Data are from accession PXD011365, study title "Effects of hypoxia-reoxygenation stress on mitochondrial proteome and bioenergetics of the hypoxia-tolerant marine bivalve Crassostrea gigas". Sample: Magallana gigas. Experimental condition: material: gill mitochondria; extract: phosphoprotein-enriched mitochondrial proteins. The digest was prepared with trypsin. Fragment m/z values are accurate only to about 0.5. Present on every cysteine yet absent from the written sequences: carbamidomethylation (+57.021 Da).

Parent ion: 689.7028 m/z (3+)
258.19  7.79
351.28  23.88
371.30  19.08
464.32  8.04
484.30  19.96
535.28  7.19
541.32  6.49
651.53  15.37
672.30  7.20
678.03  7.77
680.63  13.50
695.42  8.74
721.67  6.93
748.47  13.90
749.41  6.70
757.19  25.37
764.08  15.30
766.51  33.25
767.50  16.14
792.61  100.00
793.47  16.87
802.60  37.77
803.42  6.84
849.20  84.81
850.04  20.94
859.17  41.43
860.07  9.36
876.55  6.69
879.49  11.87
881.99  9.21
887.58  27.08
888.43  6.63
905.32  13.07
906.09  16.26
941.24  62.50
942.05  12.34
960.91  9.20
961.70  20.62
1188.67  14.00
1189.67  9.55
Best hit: SVAIIGGGFLGSELACALGFK (0.99)
Modifications: only the fixed ones; Elemental formula: C94H151N23O27S; Theoretical neutral mass: 2066.0870 Da; Precursor error: -0.2 ppm; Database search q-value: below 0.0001; Measured neutral mass: 2066.087 Da
Ions assigned:
258.19  7.79 <b3+>
351.28  23.88 <y3+>
371.30  19.08 <b4+>
464.32  8.04 <y4+>
484.30  19.96 <b5+>
535.28  7.19 <y5+>
541.32  6.49 <b6+>
651.53  15.37 <b14++>
672.30  7.20 <?>
678.03  7.77 <b15-H2O++>
680.63  13.50 <?>
695.42  8.74 <y6+>
721.67  6.93 <?>
748.47  13.90 <y7-H2O+>
749.41  6.70 <?>
757.19  25.37 <?>
764.08  15.30 <y15++>
766.51  33.25 <y7+>
767.50  16.14 <y7+ M+1>
792.61  100.00 <y16++>
793.47  16.87 <?>
802.60  37.77 <b17++ or b9+>
803.42  6.84 <?>
849.20  84.81 <y17++>
850.04  20.94 <?>
859.17  41.43 <b18++>
860.07  9.36 <?>
876.55  6.69 <?>
879.49  11.87 <y8+>
881.99  9.21 <?>
887.58  27.08 <b19++>
888.43  6.63 <?>
905.32  13.07 <?>
906.09  16.26 <?>
941.24  62.50 <y19++>
942.05  12.34 <?>
960.91  9.20 <b20++>
961.70  20.62 <?>
1188.67  14.00 <b13+>
1189.67  9.55 <b13+ M+1>